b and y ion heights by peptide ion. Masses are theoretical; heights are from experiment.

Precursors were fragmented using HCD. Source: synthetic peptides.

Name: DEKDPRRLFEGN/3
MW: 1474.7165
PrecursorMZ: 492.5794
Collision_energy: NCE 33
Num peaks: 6
133.06 1 y1
245.08 1 b2
373.17 5 b3
488.20 27 b4
494.77 100 y8++
616.33 1 y10++

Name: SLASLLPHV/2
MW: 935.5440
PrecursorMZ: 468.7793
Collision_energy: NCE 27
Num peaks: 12
201.12 74 b2
255.15 13 y2
272.16 17 b3
333.20 1 y6++
352.20 92 y3
359.19 3 b4
368.72 2 y7++
465.28 17 y4
472.28 1 b5
578.37 14 y5
665.40 42 y6
736.44 100 y7

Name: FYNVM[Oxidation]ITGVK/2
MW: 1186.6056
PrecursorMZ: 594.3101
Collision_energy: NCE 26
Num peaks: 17
147.11 6 y1
246.18 2 y2
303.20 10 y3
311.14 31 b2
382.22 1 y7++
404.25 8 y4
425.18 19 b3
439.24 8 y8++
517.33 9 y5
520.78 16 y9++
524.25 5 b4
664.37 28 y6
671.29 3 b5
763.44 25 y7
877.48 100 y8
885.42 2 b7
1040.54 16 y9

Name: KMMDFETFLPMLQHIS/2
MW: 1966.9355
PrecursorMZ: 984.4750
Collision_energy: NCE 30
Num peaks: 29
110.07 62 immonium H
219.13 6 y2
260.14 9 b2
356.19 56 y3
391.18 12 b3
484.25 12 y4
506.21 29 b4
572.26 3 b9++
597.34 15 y5
620.79 6 b10++
653.28 18 b5
686.31 6 b11++
728.38 6 y6
742.85 6 b12++
782.32 18 b6
825.43 100 y7
875.41 97 b14++
883.37 12 b7
931.95 53 b15++
938.51 26 y8
1030.44 24 b8
1085.58 9 y9
1143.52 76 b9
1186.63 15 y10
1315.67 12 y11
1371.61 6 b11
1462.74 6 y12
1484.70 6 b12
1612.76 3 b13

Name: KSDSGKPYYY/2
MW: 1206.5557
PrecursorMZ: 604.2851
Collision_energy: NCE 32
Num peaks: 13
182.08 70 y1
216.13 21 b2
331.16 39 b3
345.14 100 y2
432.22 33 b8++
475.21 36 b5
513.75 67 b9++
603.31 91 b6
605.26 94 y4
863.43 67 b8
877.41 30 y7
992.44 18 y8
1079.47 58 y9

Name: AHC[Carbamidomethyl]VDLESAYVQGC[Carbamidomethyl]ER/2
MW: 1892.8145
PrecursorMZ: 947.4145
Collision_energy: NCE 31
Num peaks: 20
175.12 7 y1
209.10 100 b2
369.13 67 b3
468.20 10 b4
521.21 17 y4
583.23 17 b5
649.27 8 y5
696.31 17 b6
748.34 20 y6
825.36 9 b7
911.40 18 y7
912.39 37 b8
982.44 10 y8
983.43 9 b9
1069.47 31 y9
1198.52 27 y10
1311.60 19 y11
1426.63 22 y12
1525.70 10 y13
1685.73 8 y14

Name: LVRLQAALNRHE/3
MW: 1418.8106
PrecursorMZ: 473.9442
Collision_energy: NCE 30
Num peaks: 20
148.06 100 y1
213.16 65 b2
305.71 20 b5++
334.68 24 y5++
341.22 27 b6++
369.26 7 b3
370.20 15 y6++
376.74 17 b7++
441.22 8 y3
555.26 68 y4
568.36 23 b10++
604.34 39 y10++
610.40 25 b5
636.89 21 b11++
653.87 54 y11++
668.35 72 y5
681.44 42 b6
739.38 30 y6
752.48 41 b7
810.42 13 y7

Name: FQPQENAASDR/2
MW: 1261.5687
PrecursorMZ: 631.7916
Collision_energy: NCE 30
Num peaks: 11
175.12 4 y1
276.13 31 b2
377.18 3 y3
445.70 2 y8++
448.22 4 y4
494.23 100 y9++
519.25 3 y5
633.30 7 y6
762.34 15 y7
890.40 6 y8
987.45 97 y9